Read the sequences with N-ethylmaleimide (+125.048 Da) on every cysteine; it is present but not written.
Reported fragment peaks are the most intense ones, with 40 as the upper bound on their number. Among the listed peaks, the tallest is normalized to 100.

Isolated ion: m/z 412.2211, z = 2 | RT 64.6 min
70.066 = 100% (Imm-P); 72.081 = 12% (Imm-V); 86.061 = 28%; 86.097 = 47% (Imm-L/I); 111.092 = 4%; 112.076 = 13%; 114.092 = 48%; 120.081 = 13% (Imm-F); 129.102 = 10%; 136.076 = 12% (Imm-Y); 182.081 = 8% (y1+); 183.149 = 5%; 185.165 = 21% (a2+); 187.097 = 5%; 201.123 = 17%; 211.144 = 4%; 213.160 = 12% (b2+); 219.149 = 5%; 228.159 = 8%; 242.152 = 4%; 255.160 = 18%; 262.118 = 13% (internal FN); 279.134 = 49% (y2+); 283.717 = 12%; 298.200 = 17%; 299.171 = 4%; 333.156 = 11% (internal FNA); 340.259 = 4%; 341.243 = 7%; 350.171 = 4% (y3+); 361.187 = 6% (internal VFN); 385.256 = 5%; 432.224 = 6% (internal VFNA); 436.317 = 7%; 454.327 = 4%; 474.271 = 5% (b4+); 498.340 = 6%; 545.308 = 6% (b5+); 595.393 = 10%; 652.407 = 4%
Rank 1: IVFNAPY
Conf.: 90%
Lower-ranked matches: none
PTMs: none
Monoisotopic mass: 822.4276 Da
Share of listed intensity explained: 57%
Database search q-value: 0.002
Peptide ends: one end was not made by the enzyme
Order taken from the database: I1-V2, F3-N4

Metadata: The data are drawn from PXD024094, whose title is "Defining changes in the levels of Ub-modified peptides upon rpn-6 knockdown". Biological source: Caenorhabditis elegans. Proteolysis was carried out with trypsin. Instrument = Q Exactive HF; fragmentation = HCD.